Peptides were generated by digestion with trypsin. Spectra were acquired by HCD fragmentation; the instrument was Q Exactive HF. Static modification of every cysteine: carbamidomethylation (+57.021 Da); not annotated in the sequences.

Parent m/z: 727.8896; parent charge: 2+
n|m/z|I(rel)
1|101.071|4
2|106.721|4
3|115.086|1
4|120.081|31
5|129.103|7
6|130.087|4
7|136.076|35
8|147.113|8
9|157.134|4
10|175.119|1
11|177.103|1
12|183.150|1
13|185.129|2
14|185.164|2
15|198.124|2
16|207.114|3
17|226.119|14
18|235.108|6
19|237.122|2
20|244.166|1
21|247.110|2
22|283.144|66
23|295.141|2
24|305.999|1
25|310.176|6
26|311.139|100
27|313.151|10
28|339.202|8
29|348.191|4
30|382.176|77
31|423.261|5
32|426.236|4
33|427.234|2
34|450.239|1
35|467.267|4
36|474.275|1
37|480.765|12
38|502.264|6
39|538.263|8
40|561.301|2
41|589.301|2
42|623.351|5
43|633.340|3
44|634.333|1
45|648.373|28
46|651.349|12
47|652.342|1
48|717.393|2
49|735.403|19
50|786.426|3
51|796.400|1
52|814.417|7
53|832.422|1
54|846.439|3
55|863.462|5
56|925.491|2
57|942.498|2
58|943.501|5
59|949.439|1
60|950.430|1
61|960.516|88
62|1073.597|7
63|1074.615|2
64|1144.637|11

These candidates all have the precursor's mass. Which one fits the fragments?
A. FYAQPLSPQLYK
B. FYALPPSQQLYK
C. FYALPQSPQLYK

C

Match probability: 0.99
Peak identities: 101.071 is imm Q; 120.081 is imm F; 129.103 is y1-H2O; 130.087 is y1-NH3; 136.076 is imm Y; 147.113 is y1; 157.134 is int(AL-CO); 185.129 is int(AL); 198.124 is int(PQ-CO); 207.114 is int(YA-CO); 226.119 is int(PQ); 235.108 is int(YA); 283.144 is a2; 295.141 is int(PQS-H2O); 310.176 is y2; 311.139 is b2; 313.151 is int(PQS); 339.202 is int(LPQ); 348.191 is int(YAL); 382.176 is b3; 423.261 is y3; 426.236 is int(LPQS); 480.765 is y8^2+; 502.264 is int(PQLY); 538.263 is int(PQSPQ); 648.373 is y5; 651.349 is int(PQSPQL); 717.393 is y6-H2O; 735.403 is y6; 846.439 is y7-NH3; 863.462 is y7; 942.498 is y8-H2O; 960.516 is y8; 1073.597 is y9; 1144.637 is y10